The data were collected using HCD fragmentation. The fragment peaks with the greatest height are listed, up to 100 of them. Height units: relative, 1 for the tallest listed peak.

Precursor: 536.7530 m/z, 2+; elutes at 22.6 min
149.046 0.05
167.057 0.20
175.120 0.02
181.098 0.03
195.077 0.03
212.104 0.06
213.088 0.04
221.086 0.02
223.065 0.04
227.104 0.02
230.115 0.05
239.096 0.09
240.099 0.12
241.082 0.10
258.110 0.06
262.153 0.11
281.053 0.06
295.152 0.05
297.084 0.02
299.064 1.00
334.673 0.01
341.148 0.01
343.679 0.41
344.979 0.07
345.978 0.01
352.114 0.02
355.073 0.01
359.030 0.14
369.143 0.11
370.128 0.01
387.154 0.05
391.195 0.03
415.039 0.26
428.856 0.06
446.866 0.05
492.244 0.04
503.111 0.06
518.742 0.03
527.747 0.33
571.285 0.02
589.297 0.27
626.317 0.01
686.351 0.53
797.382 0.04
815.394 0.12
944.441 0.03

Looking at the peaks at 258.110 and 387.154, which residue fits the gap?
Delta = 129.044; match: glutamate (E) (residue mass 129.043).

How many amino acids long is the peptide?
Residue count: 9.

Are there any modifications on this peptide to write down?
No, none.

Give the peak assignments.
175.12: y1
227.10: int EP
230.12: a2
240.10: b2-H2O
241.08: b2-NH3
258.11: b2
262.15: y2
295.15: y5^2
334.67: y6-H2O^2
343.68: y6^2
369.14: b3-H2O
370.13: b3-NH3
387.15: b3
391.20: y3
492.24: y4
527.75: precursor-H2O^2
571.29: y5-H2O
589.30: y5
686.35: y6
797.38: y7-H2O
815.39: y7
944.44: y8

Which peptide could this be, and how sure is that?
QEEPPTESR, probability 99%